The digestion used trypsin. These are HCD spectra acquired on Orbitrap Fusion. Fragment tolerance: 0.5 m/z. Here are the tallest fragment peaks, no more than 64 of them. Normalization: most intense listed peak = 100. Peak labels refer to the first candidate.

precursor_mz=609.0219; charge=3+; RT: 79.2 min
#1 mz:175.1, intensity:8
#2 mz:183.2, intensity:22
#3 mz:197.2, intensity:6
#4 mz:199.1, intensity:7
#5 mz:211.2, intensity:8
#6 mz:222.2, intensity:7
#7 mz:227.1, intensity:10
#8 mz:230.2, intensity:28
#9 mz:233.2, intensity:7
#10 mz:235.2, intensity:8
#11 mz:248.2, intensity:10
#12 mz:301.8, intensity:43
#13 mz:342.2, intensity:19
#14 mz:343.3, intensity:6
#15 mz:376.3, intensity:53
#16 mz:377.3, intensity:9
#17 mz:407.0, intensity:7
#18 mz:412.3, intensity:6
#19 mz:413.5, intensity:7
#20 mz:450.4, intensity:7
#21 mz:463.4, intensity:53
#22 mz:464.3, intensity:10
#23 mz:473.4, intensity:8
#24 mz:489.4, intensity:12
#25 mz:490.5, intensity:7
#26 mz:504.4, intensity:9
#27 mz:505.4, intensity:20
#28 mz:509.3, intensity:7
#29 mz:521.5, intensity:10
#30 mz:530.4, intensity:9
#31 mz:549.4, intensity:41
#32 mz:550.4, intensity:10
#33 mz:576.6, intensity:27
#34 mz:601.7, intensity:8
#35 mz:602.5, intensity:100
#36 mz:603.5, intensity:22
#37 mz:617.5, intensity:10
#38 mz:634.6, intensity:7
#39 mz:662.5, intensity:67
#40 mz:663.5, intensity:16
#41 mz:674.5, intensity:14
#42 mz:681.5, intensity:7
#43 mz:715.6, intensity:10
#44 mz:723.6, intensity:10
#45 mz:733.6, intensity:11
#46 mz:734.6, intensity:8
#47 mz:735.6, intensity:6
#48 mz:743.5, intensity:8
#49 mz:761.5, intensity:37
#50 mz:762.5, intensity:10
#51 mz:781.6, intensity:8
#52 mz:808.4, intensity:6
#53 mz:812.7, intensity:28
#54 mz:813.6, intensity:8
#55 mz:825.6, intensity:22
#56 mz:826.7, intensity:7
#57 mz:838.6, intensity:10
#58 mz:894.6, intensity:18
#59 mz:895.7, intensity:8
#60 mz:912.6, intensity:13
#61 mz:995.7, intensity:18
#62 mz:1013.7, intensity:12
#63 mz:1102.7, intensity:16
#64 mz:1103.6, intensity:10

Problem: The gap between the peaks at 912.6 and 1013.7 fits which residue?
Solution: The spacing comes out at 101.1. That corresponds to threonine (T), residue mass 101.0.

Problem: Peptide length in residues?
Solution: Number of residues: 12.

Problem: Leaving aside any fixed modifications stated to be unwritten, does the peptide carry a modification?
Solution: Yes, it is modified: a TMT 6/10/11-plex tag on the N-terminus and a TMT 6/10/11-plex tag on K12.

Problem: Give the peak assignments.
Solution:
301.8 y3(2+)
376.3 y1
377.3 y1 M+1
407.0 y5(2+)
450.4 b2
505.4 y2
521.5 a3
549.4 b3
550.4 b3 M+1
602.5 y3
603.5 y3 M+1
634.6 a4
662.5 b4
663.5 b4 M+1
715.6 y4
812.7 y5
813.6 y5 M+1
825.6 b5
826.7 b5 M+1
894.6 b6-H2O
895.7 b6-H2O M+1
912.6 b6
995.7 b7-H2O
1013.7 b7

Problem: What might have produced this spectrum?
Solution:
  [+229.1629]-YGVIYSTPLPEK[+229.1629], probability 99%

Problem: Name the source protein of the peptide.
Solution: Krueppel-like factor 3 (KLF3, P57682), residues 34 to 45.

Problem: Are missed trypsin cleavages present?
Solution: Count: 0.

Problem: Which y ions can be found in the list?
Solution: y1, y2, y3, y4 and y5.

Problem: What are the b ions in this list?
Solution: b2, b3, b4, b5, b6 and b7.